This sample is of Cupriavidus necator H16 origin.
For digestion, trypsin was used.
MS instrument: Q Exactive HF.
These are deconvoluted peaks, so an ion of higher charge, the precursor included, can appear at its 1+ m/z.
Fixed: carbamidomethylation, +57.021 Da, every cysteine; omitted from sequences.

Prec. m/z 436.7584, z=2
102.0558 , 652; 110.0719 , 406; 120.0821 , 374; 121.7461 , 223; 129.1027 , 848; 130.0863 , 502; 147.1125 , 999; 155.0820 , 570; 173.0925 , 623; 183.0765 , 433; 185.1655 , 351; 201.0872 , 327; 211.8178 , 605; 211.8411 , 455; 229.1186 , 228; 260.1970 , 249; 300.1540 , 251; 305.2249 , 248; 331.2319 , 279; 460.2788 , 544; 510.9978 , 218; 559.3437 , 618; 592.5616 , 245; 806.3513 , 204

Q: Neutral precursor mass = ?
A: Applying (m/z − 1.00728) × 2 yields 871.502 Da.

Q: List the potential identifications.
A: EALVEALK
Certainty: near certain, 99%
Also possible: none

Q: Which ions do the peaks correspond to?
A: y1 (147.11), y2 (260.20), y3 (331.23), y4 (460.28), y5 (559.34), b2 (201.09), y1-H2O (129.10), y1-NH3 (130.09), b2-H2O (183.08), a1 (102.06), a2 (173.09), internal VE (229.12), internal VEA (300.15)